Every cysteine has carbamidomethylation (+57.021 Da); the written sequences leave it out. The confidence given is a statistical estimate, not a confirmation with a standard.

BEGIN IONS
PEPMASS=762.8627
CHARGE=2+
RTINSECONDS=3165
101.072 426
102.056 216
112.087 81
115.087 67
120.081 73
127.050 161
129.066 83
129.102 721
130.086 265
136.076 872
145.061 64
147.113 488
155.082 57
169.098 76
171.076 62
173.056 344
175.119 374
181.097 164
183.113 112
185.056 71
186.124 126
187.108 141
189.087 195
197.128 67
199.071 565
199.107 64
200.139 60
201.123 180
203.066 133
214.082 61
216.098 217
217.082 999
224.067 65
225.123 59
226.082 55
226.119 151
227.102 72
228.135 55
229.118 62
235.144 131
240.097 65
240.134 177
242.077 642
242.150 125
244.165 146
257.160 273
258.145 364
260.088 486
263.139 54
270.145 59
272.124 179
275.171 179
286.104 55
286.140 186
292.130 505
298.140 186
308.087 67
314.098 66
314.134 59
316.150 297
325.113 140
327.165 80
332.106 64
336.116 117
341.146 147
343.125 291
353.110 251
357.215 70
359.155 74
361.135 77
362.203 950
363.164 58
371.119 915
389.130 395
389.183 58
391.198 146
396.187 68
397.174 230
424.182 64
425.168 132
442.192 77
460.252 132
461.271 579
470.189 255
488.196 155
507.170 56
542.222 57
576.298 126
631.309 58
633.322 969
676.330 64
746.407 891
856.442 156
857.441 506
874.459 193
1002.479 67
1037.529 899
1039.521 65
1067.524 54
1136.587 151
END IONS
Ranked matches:
1. GDSEVYQLGDVSQK	99%
Molecular formula: C64H101N17O26
Monoisotopic mass: 1523.7104 Da
Explained intensity: 77%
Bonds covered: 12 of 13
Protein: Single-stranded DNA-binding protein, mitochondrial (SSBP1, Q04837)
Location: 68-81
Neutral mass: 1523.711 Da
Peak identities:
  101.072 imm(Q)
  102.056 imm(E)
  129.102 y1-18
  130.086 y1-17
  136.076 imm(Y)
  145.061 a2
  147.113 y1
  169.098 int. VS-18
  173.056 b2
  185.056 int. DS-18
  187.108 int. VS
  189.087 int. SE-28
  199.071 int. SE-18
  201.123 int. EV-28
  203.066 int. DS
  216.098 int. SQ
  217.082 int. SE
  229.118 int. EV
  235.144 int. VY-28
  242.077 b3-18
  242.150 int. QL
  257.160 y2-18
  258.145 y2-17
  260.088 b3
  263.139 int. VY
  272.124 int. GDV
  275.171 y2
  286.140 int. LGD
  292.130 int. YQ
  298.140 int. SEV-18
  316.150 int. SEV
  359.155 int. GDVS
  361.135 a4
  362.203 y3
  371.119 b4-18
  389.130 b4
  391.198 int. VYQ
  461.271 y4
  470.189 b5-18
  488.196 b5
  576.298 y5
  633.322 y6
  746.407 y7
  856.442 y8-18
  857.441 y8-17
  874.459 y8
  1037.529 y9
  1136.587 y10

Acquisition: This one is from Homo sapiens. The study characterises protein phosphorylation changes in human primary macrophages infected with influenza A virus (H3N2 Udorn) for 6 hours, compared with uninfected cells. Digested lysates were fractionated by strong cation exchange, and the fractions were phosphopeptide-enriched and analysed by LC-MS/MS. Experimental condition: material: primary macrophages; treatment: influenza A virus infection (H3N2 Udorn); time: 6 h; extract: phosphopeptide enrichment (iron affinity); method: Q Exactive positive DDA top10 HCD, 110 min gradient. The data were collected using HCD fragmentation.